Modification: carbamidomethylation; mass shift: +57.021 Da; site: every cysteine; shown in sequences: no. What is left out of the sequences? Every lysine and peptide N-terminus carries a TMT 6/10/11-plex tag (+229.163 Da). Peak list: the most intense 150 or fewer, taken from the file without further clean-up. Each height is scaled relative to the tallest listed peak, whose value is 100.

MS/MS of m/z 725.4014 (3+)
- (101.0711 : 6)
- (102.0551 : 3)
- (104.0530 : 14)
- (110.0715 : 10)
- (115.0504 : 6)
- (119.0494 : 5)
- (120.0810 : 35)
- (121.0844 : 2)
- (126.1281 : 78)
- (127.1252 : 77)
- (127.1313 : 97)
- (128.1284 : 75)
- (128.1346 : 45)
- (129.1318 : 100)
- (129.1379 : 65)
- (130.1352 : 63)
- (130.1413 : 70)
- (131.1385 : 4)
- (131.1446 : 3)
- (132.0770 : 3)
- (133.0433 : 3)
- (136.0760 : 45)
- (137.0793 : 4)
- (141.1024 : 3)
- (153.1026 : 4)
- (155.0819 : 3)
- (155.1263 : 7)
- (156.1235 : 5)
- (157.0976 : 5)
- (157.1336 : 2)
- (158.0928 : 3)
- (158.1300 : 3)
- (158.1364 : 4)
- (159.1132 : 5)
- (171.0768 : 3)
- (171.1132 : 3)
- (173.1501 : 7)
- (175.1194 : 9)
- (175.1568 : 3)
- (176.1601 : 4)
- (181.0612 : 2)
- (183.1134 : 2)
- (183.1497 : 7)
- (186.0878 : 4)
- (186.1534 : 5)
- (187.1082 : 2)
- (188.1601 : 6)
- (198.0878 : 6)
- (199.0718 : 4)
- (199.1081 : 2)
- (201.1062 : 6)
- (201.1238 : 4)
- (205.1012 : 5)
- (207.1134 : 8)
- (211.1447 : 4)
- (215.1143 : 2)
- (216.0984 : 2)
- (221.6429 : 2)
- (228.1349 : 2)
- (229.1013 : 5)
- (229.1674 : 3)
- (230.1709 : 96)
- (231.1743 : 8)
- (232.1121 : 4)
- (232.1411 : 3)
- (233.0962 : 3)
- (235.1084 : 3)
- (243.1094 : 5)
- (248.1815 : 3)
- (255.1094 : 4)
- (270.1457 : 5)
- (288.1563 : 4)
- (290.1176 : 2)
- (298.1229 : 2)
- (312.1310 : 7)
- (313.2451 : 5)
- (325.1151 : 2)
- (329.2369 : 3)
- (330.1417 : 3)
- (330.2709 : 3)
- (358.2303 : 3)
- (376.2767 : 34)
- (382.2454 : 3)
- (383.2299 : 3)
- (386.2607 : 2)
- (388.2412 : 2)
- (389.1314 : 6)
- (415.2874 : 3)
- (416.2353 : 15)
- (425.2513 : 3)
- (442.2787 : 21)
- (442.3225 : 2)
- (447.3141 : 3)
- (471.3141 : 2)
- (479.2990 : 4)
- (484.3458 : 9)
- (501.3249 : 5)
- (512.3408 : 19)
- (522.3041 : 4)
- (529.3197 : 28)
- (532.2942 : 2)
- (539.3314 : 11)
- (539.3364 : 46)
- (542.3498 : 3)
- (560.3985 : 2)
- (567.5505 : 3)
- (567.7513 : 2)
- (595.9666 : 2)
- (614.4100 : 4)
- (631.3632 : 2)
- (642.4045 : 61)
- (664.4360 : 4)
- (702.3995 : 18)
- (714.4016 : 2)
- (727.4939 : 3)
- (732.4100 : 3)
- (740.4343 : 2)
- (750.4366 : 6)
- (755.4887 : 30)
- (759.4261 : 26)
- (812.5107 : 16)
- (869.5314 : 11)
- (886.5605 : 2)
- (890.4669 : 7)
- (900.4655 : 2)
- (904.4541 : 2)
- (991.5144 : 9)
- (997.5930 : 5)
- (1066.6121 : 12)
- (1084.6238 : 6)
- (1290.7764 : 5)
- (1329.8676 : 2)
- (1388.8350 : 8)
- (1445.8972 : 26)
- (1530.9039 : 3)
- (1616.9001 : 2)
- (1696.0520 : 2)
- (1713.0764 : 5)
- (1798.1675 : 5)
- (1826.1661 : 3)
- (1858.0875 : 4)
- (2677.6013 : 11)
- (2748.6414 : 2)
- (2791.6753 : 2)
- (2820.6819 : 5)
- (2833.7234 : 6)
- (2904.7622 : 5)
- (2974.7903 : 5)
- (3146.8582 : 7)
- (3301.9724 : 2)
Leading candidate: GEILIGGQSVTMGYYK (99%)
Formula: C93[13C]8H162N20[15N]2O28S
Theoretical neutral mass: 2173.1859 Da
Precursor error: -1.6 ppm
Intensity explained: 73%
Observed mass: 2173.182 Da
Identified fragments:
101.0711 → imm. Q
102.0551 → imm. E
104.0530 → imm. M
115.0504 → internal GG
126.1281 → reporter ion
127.1252 → reporter ion
127.1313 → reporter ion
128.1284 → reporter ion
128.1346 → reporter ion
129.1318 → reporter ion
129.1379 → reporter ion
130.1352 → reporter ion
130.1413 → reporter ion
131.1385 → reporter ion
131.1446 → reporter ion
136.0760 → imm. Y
137.0793 → imm. Y isotope
158.0928 → internal GQ-CO
159.1132 → internal SV-CO
171.1132 → internal IG
183.1134 → internal VT-H2O
186.0878 → internal GQ
187.1082 → internal SV
198.0878 → internal QS-H2O
201.1238 → internal VT
205.1012 → internal TM-CO
216.0984 → internal QS
228.1349 → internal IGG
230.1709 → intact tag
231.1743 → intact tag isotope
233.0962 → internal TM
243.1094 → internal GGQ
270.1457 → internal SVT-H2O
288.1563 → internal SVT
290.1176 → internal TMG
330.1417 → internal GGQS
376.2767 → y1
388.2412 → a2
416.2353 → b2
501.3249 → a3
529.3197 → b3
539.3364 → y2
614.4100 → a4
642.4045 → b4
702.3995 → y3
727.4939 → a5
755.4887 → b5
759.4261 → y4
812.5107 → b6
869.5314 → b7
890.4669 → y5
991.5144 → y6
997.5930 → b8
1066.6121 → b9-H2O
1084.6238 → b9

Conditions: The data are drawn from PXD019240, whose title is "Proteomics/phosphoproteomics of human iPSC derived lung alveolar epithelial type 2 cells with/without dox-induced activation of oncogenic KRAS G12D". Sample organism: Homo sapiens. Sample conditions: strain: iPSC line with NKX2-1 GFP and SFTPC tdTomato reporters; material: iPSC-derived alveolar epithelial type 2 cells; genotype: doxycycline-inducible KRAS G12D in AAVS1; extract: whole proteome; tmt mix: doxycycline vs vehicle. Protease used: trypsin. Acquisition was done on Q Exactive HF-X. Fragment peaks have been charge-reduced to 1+ wherever their charge could be determined.